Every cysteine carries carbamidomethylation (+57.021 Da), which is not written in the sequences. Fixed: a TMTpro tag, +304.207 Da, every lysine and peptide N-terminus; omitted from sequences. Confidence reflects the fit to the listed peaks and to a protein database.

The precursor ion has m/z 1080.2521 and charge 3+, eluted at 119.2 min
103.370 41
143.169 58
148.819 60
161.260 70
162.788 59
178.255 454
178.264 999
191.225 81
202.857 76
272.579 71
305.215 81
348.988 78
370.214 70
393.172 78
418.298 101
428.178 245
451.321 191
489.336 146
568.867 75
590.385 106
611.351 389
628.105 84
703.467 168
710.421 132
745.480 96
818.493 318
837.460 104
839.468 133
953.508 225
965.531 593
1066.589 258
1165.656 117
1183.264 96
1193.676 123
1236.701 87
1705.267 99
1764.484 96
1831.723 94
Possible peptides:
1. IATLDM[Oxidation]PSDQIAANLQAVINEVCK	0.99
Modified residues: oxidation on M6
Precursor error: +3.4 ppm
Matched intensity: 52%
Bond coverage: 14 of 23
From protein: Large ribosomal subunit protein uL1m (Mrpl1, Q99N96)
Location: 262-285
Taxon: Mus musculus
Neutral mass: 3237.734 Da
Stretches of unproven order: P7-Q16
Fragment annotation:
451.321	y1
611.351	y2
710.421	y3
839.468	y4
953.508	y5
1066.589	y6
1165.656	y7
1236.701	y8
418.298	b1
489.336	b2
590.385	b3
703.467	b4
818.493	b5
965.531	b6
428.178	int(PSDQ)
305.215	tag ion

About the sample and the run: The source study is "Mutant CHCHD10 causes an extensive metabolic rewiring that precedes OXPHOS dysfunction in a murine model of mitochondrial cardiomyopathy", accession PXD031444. The sample derives from Mus musculus. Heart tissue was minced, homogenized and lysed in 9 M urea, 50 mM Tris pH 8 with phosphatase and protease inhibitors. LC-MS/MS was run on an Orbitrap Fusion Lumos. Proteolytic enzyme: trypsin. Which instrument and fragmentation? Orbitrap Fusion Lumos and HCD.